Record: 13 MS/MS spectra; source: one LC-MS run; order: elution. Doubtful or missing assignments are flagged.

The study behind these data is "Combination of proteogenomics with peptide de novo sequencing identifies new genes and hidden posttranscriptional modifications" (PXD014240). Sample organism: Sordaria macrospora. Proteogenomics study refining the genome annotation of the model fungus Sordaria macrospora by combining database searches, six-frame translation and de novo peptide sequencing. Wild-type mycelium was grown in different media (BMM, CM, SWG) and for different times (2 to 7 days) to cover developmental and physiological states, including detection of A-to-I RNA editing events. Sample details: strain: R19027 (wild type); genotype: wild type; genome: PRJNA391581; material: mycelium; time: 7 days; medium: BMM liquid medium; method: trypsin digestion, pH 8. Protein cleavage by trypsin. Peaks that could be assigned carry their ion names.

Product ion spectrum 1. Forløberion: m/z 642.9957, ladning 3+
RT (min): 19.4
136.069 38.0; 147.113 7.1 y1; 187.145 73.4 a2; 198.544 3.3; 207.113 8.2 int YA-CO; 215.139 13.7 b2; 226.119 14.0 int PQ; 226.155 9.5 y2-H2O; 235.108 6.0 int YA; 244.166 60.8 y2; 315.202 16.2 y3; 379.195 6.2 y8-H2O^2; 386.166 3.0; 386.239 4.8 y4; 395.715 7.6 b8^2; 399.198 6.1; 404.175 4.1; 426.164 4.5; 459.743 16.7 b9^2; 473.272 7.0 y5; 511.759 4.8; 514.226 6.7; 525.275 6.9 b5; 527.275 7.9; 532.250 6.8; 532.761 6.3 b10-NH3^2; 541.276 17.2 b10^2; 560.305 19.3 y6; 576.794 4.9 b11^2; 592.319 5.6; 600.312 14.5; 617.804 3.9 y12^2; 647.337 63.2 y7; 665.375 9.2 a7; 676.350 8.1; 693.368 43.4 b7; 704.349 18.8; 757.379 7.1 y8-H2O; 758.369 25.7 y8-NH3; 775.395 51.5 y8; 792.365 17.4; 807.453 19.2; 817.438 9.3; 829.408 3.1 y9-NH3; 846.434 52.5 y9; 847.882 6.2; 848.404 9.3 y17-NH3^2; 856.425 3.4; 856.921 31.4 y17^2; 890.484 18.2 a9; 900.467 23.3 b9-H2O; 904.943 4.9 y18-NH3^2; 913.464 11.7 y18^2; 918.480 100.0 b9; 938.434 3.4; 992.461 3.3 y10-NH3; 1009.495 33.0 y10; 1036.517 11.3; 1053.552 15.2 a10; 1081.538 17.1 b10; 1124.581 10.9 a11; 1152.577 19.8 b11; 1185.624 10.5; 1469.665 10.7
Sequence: TLD[Dehydrated]GRPAPQYAQSSSAAPK
Confidence in the match: 85%
Mass error: +3.0 ppm
Protein: UBX domain-containing protein 1 (SMACR_03176, A0A8S8ZYP6)
Position in protein: 73-91

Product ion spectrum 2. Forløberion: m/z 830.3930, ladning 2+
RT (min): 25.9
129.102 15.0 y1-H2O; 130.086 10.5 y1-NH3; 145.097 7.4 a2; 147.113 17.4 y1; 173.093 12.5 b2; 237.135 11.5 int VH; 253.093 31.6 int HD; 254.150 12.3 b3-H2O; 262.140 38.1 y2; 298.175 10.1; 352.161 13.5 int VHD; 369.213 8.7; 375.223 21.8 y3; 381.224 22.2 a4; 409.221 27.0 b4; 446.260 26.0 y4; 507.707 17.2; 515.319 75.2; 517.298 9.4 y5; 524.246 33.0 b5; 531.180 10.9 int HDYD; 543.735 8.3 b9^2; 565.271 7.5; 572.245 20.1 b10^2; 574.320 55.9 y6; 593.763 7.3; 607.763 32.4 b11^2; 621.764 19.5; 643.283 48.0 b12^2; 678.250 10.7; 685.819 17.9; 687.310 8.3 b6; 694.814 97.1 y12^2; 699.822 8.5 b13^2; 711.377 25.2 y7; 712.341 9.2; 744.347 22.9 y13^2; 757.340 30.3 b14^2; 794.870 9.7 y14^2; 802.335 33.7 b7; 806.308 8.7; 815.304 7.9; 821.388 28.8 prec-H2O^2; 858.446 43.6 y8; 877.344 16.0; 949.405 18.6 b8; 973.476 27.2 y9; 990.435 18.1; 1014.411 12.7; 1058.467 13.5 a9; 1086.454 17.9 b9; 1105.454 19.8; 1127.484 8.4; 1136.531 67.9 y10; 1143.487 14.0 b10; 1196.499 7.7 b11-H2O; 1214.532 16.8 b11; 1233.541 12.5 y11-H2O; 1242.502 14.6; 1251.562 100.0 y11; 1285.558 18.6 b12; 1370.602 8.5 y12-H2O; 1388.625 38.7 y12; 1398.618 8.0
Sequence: ATVHDYDFHGAALDK
Confidence in the match: 99%
Mass error: +1.5 ppm
Protein: Ribosome-associated complex subunit SSZ1 (SMACR_01370, A0A8S8ZW18)
Position in protein: 231-245
Specificity: one end was not made by the enzyme

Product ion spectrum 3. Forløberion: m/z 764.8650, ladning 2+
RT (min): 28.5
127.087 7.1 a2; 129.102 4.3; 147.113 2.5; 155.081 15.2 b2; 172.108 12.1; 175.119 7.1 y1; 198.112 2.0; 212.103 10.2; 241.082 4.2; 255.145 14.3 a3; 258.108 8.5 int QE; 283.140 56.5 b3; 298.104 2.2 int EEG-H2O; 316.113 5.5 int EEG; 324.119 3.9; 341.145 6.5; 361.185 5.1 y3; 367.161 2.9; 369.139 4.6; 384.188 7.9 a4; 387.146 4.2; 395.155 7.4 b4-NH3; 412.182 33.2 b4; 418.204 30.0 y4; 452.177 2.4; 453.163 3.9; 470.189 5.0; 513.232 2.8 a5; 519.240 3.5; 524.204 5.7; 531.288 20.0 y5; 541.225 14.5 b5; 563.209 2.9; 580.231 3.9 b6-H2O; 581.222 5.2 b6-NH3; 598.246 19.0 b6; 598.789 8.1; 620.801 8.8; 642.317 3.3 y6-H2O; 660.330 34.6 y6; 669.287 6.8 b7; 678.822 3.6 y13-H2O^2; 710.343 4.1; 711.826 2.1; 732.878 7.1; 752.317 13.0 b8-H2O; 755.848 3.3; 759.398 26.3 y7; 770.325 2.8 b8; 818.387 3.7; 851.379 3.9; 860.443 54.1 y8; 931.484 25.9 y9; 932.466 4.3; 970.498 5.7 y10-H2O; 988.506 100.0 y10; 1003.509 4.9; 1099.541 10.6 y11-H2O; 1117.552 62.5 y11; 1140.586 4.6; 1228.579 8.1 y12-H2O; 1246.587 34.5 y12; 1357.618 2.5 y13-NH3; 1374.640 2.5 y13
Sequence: [Delta:H(2)C(2)]-AGQEEGATVEIGGER
Confidence in the match: 85%
Mass error: -0.7 ppm
Protein: Aldehyde dehydrogenase (SMACR_08869, A0A8S8ZEQ2)
Position in protein: 357-371

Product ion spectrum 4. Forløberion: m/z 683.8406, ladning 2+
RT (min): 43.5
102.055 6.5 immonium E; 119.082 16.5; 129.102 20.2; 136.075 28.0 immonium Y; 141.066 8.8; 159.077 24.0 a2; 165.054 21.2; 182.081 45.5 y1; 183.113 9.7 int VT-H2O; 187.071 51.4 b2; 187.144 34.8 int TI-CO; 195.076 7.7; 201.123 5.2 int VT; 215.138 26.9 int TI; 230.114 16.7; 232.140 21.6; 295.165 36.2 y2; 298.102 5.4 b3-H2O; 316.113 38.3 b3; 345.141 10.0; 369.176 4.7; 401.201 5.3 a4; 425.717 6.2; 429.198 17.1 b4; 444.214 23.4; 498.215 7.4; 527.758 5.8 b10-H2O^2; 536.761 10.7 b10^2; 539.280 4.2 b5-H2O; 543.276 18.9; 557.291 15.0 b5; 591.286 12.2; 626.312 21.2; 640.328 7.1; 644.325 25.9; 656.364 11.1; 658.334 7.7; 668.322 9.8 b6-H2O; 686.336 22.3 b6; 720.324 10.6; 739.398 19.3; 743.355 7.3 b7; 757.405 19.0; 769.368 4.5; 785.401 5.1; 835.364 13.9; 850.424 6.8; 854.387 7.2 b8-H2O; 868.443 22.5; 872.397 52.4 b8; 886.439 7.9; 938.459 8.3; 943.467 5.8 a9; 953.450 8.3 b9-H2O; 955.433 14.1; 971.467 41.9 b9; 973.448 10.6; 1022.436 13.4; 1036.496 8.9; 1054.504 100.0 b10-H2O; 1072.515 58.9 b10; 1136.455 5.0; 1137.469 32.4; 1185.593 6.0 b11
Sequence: GEELKEGEVTIY
Confidence in the match: 99%
Mass error: +0.2 ppm
Protein: L-arabinitol 4-dehydrogenase (SMACR_01326, A0A8S8ZWD2)
Position in protein: 35-46
Specificity: one end was not made by the enzyme

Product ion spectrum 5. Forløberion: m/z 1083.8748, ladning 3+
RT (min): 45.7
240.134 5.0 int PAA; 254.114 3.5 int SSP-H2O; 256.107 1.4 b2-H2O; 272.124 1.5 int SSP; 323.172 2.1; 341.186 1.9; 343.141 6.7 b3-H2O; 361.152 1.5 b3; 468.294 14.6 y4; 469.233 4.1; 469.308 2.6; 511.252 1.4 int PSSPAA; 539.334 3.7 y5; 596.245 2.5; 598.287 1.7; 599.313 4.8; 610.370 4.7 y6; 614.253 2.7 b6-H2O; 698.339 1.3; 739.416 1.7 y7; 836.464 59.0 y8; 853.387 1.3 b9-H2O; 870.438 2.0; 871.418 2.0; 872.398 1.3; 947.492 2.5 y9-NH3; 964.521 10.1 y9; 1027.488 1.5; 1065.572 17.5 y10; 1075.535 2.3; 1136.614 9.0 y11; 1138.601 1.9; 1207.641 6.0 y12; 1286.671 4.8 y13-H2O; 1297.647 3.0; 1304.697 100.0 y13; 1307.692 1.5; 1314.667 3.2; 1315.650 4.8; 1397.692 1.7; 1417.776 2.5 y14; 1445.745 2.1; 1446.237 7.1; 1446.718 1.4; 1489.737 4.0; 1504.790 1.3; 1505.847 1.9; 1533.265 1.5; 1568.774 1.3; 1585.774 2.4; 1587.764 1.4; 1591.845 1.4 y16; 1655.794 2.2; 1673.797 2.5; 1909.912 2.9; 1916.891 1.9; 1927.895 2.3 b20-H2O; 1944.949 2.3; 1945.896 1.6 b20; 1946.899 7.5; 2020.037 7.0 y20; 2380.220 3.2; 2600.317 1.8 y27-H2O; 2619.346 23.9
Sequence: WSSPSSPAASSGKPTETSSLPAATQPEAAPPVR
Confidence in the match: 90%
Mass error: +2.3 ppm
Protein: Early meiotic induction protein 1 (SMACR_09366, A0A8S8ZMT0)
Position in protein: 5-37
Specificity: one end was not made by the enzyme

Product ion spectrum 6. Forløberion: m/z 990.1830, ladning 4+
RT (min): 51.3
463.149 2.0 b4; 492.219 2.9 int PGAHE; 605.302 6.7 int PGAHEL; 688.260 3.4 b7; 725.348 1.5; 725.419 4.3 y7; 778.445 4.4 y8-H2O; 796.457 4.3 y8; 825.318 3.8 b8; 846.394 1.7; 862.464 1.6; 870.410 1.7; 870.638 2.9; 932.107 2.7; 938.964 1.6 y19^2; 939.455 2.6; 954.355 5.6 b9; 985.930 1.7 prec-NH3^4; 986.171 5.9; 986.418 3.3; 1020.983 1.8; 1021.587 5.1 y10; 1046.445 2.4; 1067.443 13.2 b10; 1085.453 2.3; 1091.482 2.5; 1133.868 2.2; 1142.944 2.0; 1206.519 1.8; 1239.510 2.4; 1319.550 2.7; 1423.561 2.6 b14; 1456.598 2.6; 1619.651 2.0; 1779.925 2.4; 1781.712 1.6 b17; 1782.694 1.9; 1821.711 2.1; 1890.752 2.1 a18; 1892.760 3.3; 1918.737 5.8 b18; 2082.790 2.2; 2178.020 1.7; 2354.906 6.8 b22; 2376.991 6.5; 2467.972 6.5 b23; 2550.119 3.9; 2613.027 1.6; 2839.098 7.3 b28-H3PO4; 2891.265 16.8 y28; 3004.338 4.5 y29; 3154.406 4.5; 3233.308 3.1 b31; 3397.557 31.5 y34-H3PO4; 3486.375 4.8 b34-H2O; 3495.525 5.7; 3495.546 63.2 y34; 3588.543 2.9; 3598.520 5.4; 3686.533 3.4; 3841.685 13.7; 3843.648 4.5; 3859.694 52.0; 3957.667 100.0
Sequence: DTMDPGAHELPGSDNEDHYSDAISGSAS[Phospho]PKAPSSPIPK
Confidence in the match: 65%
Also possible: DTMDPGAHELPGSDNEDHYSDAISGS[Phospho]ASPKAPSSPIPK, probability 10%; DTMDPGAHELPGSDNEDHYSDAIS[Phospho]GSASPKAPSSPIPK, probability 10%
Protein: Uncharacterized protein (SMACR_00628, A0A8S8ZR78)
Position in protein: 15-52

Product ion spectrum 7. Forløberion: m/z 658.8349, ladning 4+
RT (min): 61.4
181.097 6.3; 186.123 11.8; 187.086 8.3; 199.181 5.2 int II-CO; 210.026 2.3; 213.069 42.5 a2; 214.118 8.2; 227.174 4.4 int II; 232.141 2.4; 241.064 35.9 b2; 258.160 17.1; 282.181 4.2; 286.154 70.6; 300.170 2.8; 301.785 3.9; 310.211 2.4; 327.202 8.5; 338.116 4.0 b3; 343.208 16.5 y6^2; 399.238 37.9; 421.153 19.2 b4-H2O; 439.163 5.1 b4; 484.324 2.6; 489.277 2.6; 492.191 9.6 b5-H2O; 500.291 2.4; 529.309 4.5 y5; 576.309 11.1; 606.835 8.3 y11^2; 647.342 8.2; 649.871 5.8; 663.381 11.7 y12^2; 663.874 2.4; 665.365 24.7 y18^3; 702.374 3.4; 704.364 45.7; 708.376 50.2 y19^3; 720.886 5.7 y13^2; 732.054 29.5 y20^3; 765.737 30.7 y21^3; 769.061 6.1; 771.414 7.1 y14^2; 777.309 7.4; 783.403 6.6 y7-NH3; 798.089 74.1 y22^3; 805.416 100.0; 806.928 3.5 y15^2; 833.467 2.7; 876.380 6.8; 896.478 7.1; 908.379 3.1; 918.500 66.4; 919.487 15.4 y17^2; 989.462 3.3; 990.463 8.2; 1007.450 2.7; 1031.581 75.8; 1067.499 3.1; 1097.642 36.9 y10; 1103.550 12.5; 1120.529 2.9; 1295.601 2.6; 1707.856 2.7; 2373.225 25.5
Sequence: C[Pyro-carbamidomethyl]PPTAERPQATDIDAIIDRPSVAR
Confidence in the match: 75%

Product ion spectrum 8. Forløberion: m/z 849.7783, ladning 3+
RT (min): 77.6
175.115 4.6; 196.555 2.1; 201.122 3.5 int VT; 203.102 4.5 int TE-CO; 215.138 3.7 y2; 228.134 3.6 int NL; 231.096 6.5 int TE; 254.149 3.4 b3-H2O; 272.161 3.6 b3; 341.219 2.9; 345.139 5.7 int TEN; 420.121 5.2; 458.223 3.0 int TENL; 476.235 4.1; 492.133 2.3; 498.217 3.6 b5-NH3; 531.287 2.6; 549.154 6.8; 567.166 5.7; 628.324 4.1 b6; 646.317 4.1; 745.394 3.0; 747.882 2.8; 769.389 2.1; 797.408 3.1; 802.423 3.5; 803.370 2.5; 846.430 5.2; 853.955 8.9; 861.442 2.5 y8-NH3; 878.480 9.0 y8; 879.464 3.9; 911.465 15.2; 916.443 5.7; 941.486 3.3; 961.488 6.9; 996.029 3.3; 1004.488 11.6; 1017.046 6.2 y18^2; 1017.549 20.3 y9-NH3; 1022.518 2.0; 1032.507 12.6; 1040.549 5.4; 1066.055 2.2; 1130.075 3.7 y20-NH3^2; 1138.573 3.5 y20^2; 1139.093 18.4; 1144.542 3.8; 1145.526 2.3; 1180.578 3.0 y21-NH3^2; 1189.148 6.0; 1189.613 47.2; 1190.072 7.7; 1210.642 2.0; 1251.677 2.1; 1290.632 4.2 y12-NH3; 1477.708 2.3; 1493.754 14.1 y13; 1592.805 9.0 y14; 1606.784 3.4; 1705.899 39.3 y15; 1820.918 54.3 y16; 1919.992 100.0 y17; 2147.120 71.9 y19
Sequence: AVTENLVDLVWGESRPPRPSEPV
Confidence in the match: 90%
Mass error: +0.1 ppm
Protein: Probable Xaa-Pro aminopeptidase P (SMACR_08089, A0A8S8ZKU6)
Position in protein: 211-233
Specificity: one end was not made by the enzyme

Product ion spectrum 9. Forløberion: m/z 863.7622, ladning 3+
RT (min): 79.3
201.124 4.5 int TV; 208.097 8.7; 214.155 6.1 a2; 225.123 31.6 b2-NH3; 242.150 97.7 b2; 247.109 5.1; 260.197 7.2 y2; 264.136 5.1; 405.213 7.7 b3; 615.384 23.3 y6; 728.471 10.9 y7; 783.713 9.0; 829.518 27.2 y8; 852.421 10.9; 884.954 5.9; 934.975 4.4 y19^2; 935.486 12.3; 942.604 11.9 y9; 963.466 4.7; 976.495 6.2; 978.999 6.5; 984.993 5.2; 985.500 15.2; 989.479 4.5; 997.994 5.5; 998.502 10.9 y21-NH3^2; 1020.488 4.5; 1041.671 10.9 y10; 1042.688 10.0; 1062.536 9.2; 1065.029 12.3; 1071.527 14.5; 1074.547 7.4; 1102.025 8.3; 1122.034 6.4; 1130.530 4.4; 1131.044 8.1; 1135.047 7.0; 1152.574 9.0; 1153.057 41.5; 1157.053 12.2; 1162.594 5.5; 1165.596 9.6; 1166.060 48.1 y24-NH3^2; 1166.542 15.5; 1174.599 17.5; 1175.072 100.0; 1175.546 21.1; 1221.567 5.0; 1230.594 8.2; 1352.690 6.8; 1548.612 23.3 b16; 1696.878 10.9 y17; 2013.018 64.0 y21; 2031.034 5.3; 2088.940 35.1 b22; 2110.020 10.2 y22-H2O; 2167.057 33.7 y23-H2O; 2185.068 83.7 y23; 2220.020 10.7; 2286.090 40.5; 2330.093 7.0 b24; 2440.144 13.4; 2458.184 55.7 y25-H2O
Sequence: IQYGDGSTASGTVGTDVITLGGLQIK with a calcium ion in place of two protons (+37.947 Da); the site is not settled
Confidence in the match: 90%
Protein: Peptidase A1 domain-containing protein (SMACR_07843, A0A8S8ZLD4)
Position in protein: 176-201

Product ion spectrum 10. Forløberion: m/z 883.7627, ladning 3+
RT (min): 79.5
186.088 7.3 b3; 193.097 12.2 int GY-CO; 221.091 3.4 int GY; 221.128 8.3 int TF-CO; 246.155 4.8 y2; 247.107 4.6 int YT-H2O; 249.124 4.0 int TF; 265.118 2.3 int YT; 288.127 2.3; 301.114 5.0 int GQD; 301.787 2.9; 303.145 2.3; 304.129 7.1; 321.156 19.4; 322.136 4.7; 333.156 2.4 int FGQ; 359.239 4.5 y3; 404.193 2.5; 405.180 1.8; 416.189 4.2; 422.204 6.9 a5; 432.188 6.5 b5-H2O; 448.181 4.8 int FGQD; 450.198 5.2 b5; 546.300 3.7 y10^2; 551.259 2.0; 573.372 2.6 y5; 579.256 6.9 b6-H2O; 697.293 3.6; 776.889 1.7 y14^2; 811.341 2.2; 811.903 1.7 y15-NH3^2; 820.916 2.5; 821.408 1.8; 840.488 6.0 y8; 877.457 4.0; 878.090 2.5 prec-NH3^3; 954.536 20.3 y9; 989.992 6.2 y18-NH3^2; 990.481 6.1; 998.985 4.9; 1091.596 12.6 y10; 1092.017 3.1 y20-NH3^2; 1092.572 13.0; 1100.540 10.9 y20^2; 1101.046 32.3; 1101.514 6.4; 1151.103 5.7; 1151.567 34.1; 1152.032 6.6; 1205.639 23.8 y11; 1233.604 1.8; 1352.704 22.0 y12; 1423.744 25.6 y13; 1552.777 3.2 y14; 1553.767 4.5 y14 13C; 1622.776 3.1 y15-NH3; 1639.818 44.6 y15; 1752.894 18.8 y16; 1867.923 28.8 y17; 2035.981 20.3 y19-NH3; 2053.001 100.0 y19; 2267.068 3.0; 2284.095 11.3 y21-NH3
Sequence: GAGYTFGQDISEAFNHNN[Ammonia-loss]GLTLIAR
Confidence in the match: 65%
Also possible: GAGYTFGQDISEAFNHN[Ammonia-loss]NGLTLIAR, probability 5%

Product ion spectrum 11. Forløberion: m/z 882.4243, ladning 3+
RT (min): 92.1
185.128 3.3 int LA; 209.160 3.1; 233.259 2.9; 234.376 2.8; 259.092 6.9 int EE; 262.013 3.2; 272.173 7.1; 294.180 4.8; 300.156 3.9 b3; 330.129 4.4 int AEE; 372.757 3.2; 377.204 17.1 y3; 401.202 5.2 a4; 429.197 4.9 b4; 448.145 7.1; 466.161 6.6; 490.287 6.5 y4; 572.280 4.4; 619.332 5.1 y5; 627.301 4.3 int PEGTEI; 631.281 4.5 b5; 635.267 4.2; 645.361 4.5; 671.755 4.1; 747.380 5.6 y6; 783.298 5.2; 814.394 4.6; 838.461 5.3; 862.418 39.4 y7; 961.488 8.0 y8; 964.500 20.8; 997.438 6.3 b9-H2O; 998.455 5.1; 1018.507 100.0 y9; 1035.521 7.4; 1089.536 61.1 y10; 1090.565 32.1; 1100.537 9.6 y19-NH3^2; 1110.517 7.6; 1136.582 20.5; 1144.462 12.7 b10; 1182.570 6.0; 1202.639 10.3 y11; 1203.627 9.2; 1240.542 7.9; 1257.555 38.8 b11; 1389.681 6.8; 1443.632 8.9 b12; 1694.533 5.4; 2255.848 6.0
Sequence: VAEEW[Oxidation]PEGTEIWLAGVDQELTEK
Confidence in the match: 75%

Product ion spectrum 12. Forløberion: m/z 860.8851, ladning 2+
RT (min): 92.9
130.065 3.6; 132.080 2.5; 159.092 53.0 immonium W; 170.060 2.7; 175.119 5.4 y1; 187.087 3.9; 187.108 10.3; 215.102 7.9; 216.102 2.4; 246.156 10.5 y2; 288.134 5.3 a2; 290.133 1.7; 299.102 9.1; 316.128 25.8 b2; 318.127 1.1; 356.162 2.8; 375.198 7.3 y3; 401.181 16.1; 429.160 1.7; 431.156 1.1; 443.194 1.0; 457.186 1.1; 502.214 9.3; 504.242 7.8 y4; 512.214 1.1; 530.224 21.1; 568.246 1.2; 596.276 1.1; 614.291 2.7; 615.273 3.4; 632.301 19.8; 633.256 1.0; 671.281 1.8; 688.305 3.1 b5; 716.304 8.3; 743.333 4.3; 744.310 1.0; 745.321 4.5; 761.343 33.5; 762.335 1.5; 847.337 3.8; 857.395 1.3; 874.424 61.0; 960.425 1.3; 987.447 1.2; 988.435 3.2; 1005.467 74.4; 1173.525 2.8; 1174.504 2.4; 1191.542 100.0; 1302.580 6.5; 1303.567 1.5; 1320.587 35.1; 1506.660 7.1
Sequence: WEVC[Carbamidomethyl]LPEASSGEEAR selected as M+1
Confidence in the match: 35%
Also possible: EWVC[Carbamidomethyl]LPEASSGEEAR selected as M+1, probability 5%

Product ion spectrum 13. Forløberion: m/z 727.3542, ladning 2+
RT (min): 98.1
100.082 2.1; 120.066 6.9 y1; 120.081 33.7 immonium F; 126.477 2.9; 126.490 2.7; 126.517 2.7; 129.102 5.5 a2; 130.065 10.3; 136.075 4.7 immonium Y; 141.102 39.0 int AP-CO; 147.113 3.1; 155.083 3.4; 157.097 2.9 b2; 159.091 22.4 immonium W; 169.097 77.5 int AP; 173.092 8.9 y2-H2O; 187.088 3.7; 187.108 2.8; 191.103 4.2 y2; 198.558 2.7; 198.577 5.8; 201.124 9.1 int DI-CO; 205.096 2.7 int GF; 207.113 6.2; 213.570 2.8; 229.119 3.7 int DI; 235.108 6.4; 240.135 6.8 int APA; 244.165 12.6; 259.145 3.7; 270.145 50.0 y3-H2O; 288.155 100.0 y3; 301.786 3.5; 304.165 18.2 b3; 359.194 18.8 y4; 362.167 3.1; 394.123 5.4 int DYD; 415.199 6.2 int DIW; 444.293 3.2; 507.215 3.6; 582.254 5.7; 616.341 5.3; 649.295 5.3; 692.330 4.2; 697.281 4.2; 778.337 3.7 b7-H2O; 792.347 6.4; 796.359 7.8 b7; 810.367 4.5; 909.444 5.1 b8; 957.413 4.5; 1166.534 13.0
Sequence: VGFVDYDIWAPAT
Confidence in the match: 99%
Mass error: +0.9 ppm
Protein: Amidase domain-containing protein (SMACR_07005, A0A8S8ZT19)
Position in protein: 352-364
Specificity: one end was not made by the enzyme